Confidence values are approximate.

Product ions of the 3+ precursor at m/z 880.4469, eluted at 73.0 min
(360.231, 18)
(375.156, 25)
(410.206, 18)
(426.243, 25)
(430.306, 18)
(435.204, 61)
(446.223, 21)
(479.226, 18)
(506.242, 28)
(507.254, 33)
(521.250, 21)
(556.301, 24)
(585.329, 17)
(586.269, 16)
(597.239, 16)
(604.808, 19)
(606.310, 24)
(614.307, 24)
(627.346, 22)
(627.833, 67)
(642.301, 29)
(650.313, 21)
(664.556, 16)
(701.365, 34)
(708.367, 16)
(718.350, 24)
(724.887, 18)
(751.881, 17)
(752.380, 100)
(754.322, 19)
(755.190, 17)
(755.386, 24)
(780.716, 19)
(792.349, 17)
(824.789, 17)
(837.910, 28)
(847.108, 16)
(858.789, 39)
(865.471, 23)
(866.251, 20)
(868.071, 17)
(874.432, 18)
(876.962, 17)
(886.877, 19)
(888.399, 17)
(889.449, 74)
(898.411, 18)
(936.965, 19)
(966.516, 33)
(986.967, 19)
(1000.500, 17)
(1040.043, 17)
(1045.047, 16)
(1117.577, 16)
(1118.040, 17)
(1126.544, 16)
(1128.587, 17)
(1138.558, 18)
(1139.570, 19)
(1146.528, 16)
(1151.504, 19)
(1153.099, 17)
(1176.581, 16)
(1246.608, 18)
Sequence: FVSKPGGSEPPAVFTGDTLFVAGC[+71.0371]GK [90%]
Chemical formula: C120H183N29O36S; Theoretical neutral mass: 2638.3101 Da; Precursor mass error: +3.3 ppm; Bond coverage: 8 of 25; Protein match: Hydroxyacylglutathione hydrolase, mitochondrial (HAGH, Q16775); Location: 166-191; Taxon: Homo sapiens; Order not fixed by the main ion series: V2-E9, P10-T15, G16-D17, F20-V21, G23-K26
Peak assignments: 435.20 y4+; 506.24 y5+; 752.38 y7+; 865.47 y8+; 966.52 y9+; 1138.56 y11+; 1246.61 y25++; 889.45 b9+; 874.43 precursor-H2O+++; 360.23 LFV internal; 1139.57 y11+ 13C

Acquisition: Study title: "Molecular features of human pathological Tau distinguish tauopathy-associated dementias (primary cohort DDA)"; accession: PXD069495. The sample originates from Homo sapiens. Experimental condition: material: cerebral cortex; clinical group: chronic traumatic encephalopathy; extract: sarkosyl-insoluble fraction. For digestion, trypsin was used. Mass spectrometer: timsTOF Pro.